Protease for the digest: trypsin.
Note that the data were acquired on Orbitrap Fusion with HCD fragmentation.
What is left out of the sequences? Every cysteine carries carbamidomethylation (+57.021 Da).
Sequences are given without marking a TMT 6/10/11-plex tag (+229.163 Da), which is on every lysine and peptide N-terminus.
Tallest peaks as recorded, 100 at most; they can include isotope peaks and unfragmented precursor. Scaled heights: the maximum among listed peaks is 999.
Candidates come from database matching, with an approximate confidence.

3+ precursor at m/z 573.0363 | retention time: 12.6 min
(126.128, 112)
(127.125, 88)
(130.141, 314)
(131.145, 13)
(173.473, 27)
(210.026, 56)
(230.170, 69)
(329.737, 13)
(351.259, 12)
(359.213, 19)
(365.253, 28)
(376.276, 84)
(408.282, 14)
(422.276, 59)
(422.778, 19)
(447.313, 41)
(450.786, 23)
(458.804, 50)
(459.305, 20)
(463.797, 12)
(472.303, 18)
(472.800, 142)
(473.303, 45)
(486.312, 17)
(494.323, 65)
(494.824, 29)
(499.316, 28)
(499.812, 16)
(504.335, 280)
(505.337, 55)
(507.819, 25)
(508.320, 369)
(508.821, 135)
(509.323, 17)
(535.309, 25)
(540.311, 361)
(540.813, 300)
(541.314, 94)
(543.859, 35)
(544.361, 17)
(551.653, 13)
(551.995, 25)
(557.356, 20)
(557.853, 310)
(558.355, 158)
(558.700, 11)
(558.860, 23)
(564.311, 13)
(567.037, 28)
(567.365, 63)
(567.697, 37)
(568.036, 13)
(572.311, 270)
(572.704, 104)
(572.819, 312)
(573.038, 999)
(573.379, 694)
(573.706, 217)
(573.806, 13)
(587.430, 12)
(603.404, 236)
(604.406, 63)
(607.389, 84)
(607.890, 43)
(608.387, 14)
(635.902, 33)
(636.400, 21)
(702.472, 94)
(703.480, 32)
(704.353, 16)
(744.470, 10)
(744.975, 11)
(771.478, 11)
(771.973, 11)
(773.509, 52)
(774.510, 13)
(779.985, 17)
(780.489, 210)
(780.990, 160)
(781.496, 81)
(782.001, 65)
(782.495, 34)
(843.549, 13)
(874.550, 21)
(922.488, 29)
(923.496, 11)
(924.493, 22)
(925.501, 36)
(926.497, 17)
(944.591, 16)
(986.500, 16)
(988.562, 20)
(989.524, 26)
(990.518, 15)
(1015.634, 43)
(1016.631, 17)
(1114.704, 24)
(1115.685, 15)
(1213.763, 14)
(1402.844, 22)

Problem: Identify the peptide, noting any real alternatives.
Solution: KAANTAVVGAK 99%

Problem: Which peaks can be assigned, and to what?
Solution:
tag reporter: 126.128
tag reporter: 127.125
tag reporter: 130.141
tag reporter: 131.145
tag ion: 230.170
b2++: 329.737
b3++: 365.253
y1: 376.276
b4++: 422.276
b4++ isotope: 422.778
y2: 447.313
b5-H2O++: 463.797
b5++: 472.800
b5++ isotope: 473.303
b6-H2O++: 499.316
y3: 504.335
y3 isotope: 505.337
b6++: 508.320
b6++ isotope: 508.821
b6++ 2nd isotope: 509.323
b7++: 557.853
b7++ isotope: 558.355
b7++ 2nd isotope: 558.860
prec-H2O+++: 567.037
prec-NH3+++: 567.365
prec-NH3+++ isotope: 567.697
prec-NH3+++ 2nd isotope: 568.036
prec+++: 573.038
b1: 587.430
y4: 603.404
y4 isotope: 604.406
b8++: 607.389
b8++ isotope: 607.890
b8++ 2nd isotope: 608.387
b9++: 635.902
b9++ isotope: 636.400
y5: 702.472
y5 isotope: 703.480
y6: 773.509
y6 isotope: 774.510
b4: 843.549
y7: 874.550
b5: 944.591
b6: 1015.634
b6 isotope: 1016.631
b7: 1114.704
b8: 1213.763

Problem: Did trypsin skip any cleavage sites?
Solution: The peptide has 1, after K1.

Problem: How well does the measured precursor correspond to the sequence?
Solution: By calculation the m/z is 573.0362, which means an error of +0.3 ppm.